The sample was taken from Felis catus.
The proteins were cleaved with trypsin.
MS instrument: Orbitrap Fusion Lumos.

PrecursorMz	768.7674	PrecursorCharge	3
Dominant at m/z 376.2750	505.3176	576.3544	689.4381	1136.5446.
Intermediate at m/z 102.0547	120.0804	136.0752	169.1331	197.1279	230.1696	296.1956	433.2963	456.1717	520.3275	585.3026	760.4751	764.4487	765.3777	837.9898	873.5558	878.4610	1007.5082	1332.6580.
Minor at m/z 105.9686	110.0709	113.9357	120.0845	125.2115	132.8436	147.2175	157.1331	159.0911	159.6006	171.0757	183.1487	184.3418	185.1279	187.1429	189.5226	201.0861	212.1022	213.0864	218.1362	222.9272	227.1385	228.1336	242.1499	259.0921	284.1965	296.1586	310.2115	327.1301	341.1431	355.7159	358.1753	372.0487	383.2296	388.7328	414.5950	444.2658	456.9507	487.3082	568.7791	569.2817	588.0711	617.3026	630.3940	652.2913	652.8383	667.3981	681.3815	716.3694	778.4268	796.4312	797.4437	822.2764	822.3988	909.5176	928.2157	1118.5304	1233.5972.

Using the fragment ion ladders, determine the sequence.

Charge 3+ and m/z 768.7674 put the neutral mass of the precursor at 2303.280 Da.

Reading from the C-terminal end, the y series starts at water plus a proton (19.018):
y1 376.2750: +357.2572 = K(+229.16)
y2 505.3176: +129.0426 = E
y3 576.3544: +71.0368 = A
y4 689.4381: +113.0837 = L/I
y5 760.4751: +71.0370 = A
y6 873.5558: +113.0807 = L/I
Going from the last y ion to the whole peptide (MH+): 1430.73 = residues not identified by this step

With a proton (1.007) as the starting point, the b ladder from the N-terminus reads:
b2 213.0864: +212.0791 = a gap consistent with D + P
b3 327.1301: +114.0437 = N
b4 456.1717: +129.0416 = E
b6 652.2913: +196.1196 = a gap consistent with P + V
b7 765.3777: +113.0864 = L/I
b8 878.4610: +113.0833 = L/I
b9 1007.5082: +129.0472 = E
b10 1136.5446: +129.0364 = E
b11 1233.5972: +97.0526 = P
b12 1332.6580: +99.0608 = V

Given the precursor mass, the b ion at 1332.6580 and the y ion at 873.5558 break bonds that are 99.08 apart: V

These singly charged ions give only part of the sequence: <gap 212.0791>NE<gap 196.1196>LLEEPVVLALAEK(+229.16). Leu and Ile weigh the same, so both are written L.

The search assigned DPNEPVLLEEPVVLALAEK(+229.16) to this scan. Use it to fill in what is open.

212.0791 Da is DP, whose residues add up to 212.080.
196.1196 Da is PV, whose residues add up to 196.121.
The peptide's calculated mass is 2303.283 Da.

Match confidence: confident, 98%
Peak labels: immonium E (102.0547) | int. LA-CO (157.1331) | int. PV-CO (169.1331) | int. LA (185.1279) | int. PV (197.1279) | int. AE (201.0861) | int. PN (212.1022) | b2 (213.0864) | intact tag (230.1696) | int. EE (259.0921) | int. VLA (284.1965) | int. PVV (296.1956) | int. PVL (310.2115) | b3 (327.1301) | int. PNE (341.1431) | y1 (376.2750) | b4 (456.1717) | y2-H2O (487.3082) | y2 (505.3176) | y3 (576.3544) | b6 (652.2913) | int. PVLLEE (681.3815) | y4 (689.4381) | y5 (760.4751) | b7 (765.3777) | y6 (873.5558) | b8 (878.4610) | b9 (1007.5082) | b10-H2O (1118.5304) | b10 (1136.5446) | b11 (1233.5972) | b12 (1332.6580)